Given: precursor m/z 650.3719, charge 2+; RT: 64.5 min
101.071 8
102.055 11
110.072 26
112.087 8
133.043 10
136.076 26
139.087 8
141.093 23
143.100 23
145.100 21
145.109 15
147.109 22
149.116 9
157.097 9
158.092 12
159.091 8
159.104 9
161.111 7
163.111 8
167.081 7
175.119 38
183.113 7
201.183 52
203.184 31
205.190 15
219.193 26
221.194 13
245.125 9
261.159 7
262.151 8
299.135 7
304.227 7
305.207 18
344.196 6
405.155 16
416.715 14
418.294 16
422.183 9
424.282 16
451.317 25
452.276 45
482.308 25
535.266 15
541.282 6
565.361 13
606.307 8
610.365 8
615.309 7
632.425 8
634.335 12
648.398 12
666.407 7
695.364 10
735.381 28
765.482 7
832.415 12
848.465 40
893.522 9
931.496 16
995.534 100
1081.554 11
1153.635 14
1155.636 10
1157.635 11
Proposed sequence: (+304.21)-FLTVLC(+57.02)SR
Estimated probability: 99%
Other candidates: none
PTMs: an iTRAQ 8-plex tag on the N-terminus and carbamidomethylation on C6; Explained intensity: 29%; Backbone bonds with an ion: 7 of 7; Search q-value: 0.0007; Protein: Annexin A4 (ANXA4, P09525); Protein positions: 193-200; Residues the ladder does not order: none
Peak labels:
* 112.09 = imm R-NH3
* 133.04 = imm C(cam)
* 158.09 = y1-NH3
* 175.12 = y1
* 245.13 = y2-NH3
* 262.15 = y2
* 405.16 = y3-NH3
* 422.18 = y3
* 424.28 = a1
* 452.28 = b1
* 535.27 = y4
* 565.36 = b2
* 634.34 = y5
* 648.40 = b3-H2O
* 666.41 = b3
* 735.38 = y6
* 765.48 = b4
* 848.47 = y7

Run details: The sample is from Homo sapiens. Protein cleavage by trypsin. The instrument was Q Exactive.